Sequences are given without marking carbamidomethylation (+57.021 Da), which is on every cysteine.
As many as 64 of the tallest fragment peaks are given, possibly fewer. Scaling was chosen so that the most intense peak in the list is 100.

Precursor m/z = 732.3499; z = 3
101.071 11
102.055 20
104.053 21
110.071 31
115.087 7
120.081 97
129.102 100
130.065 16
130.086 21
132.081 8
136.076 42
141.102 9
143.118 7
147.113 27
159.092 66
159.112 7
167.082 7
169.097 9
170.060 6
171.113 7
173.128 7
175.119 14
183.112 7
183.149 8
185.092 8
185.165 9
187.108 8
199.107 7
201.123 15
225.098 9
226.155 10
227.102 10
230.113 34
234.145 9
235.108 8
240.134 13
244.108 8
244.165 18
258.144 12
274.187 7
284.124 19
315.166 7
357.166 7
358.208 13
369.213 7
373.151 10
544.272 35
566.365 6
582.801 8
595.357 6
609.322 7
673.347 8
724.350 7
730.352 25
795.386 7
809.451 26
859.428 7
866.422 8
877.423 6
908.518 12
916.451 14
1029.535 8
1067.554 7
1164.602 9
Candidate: KHYLMWGLSSDFWGEKPN [secure]
Chemical formula: C103H143N25O27S
Monoisotopic mass: 2194.0306 Da
Precursor error: -1.2 ppm
Taxon: Homo sapiens
Precursor neutral mass: 2194.028 Da
Termini: one end was not made by the enzyme
Assigned peaks: immonium E = 102.055; immonium M = 104.053; immonium H = 110.071; immonium F = 120.081; immonium Y = 136.076; GL-CO internal = 143.118; immonium W = 159.092; GL internal = 171.113; LS-CO internal = 173.128; LS-H2O internal = 183.112; LS internal = 201.123; KP internal = 226.155; y(2) = 230.113; EK-H2O internal = 240.134; WG internal = 244.108; EK internal = 258.144; GEK internal = 315.166; y(6)-NH3(2+) = 357.166; y(3) = 358.208; WGE internal = 373.151; y(5) = 544.272; b(5) = 673.347; b(12)-H2O(2+) = 724.350; y(6) = 730.352; b(6) = 859.428; y(7) = 877.423; b(7) = 916.451; b(8) = 1029.535

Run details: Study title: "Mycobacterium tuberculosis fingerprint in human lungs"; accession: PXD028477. Organisms in this study: Homo sapiens and Mycobacterium tuberculosis H37Rv. Experimental condition: material: exhaled breath condensate; extract: total protein, trypsin digest. Peptides were generated by digestion with trypsin. Analysis was carried out on Q Exactive HF-X.